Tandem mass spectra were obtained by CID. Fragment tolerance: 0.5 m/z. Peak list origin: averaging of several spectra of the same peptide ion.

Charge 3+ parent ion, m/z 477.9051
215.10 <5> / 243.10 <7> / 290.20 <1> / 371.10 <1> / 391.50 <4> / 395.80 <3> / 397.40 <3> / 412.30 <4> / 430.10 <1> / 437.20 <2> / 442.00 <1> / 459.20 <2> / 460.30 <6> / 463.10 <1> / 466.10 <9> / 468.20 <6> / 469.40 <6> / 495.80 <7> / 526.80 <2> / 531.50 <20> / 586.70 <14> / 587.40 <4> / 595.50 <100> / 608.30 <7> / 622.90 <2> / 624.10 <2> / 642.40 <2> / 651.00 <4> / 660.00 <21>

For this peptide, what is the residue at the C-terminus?
Arginine, R.

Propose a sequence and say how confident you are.
IEQAAEGLEC[Carbamidomethyl]RR
Estimated probability: 99%

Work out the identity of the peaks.
395.80  y6 2+
460.30  y7 2+
495.80  y8 2+
531.50  y9 2+
595.50  y10 2+
660.00  y11 2+
243.10  b2
642.40  b6
215.10  a2
586.70  y10-H2O 2+ or y10-NH3 2+